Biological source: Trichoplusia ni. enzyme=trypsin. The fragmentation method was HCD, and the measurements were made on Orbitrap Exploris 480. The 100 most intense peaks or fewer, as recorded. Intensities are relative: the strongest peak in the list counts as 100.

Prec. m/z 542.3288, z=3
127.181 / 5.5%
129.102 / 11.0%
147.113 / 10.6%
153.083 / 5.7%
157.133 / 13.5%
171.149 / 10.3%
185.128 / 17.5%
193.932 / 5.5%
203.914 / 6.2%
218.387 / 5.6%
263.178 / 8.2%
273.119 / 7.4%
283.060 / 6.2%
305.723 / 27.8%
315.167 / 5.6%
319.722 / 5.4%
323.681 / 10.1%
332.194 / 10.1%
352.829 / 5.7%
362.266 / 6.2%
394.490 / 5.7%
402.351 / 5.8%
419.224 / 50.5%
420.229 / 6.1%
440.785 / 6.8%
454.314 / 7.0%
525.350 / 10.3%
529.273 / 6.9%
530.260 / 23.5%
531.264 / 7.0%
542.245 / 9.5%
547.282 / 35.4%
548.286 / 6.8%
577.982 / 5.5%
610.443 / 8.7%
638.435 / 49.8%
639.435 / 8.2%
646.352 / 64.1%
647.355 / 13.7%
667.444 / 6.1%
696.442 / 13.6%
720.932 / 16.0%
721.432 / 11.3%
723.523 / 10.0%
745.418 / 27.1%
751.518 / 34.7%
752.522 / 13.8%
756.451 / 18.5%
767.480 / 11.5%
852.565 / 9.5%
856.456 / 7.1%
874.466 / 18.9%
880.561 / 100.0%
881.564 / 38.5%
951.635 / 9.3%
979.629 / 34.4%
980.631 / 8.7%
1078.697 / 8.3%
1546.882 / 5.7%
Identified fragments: 129.102 y1-18; 147.113 y1; 157.133 a2; 185.128 b2; 263.178 b5^2; 273.119 internal QSG; 315.167 y3-17; 319.722 b6^2; 323.681 y6^2; 332.194 y3; 419.224 y4; 420.229 y4+i; 440.785 b8^2; 454.314 b4; 525.350 b5; 529.273 y5-18; 530.260 y5-17; 531.264 y5-17+i; 547.282 y5; 548.286 y5+i; 610.443 a6; 638.435 b6; 639.435 b6+i; 646.352 y6; 647.355 y6+i; 720.932 y13^2; 721.432 y13^2+i; 723.523 a7; 745.418 y7; 751.518 b7; 752.522 b7+i; 756.451 y14^2; 852.565 a8; 856.456 y8-18; 874.466 y8; 880.561 b8; 881.564 b8+i; 951.635 a9; 979.629 b9; 980.631 b9+i; 1078.697 b10
Peptide call: LAIRALLEVVQSGQK
Match probability: 99%
Other candidates: nothing close
Modifications: none
Chemical formula: C72H129N21O21
Calculated mass: 1623.9672 Da
Cleavages seen: 12 of 14
Source protein: Proteasome subunit alpha type (LOC113493235, A0A7E5VF40)
Organism: Trichoplusia ni
Neutral mass: 1623.965 Da
Residues whose order the peaks leave open: I3-R4, G13-Q14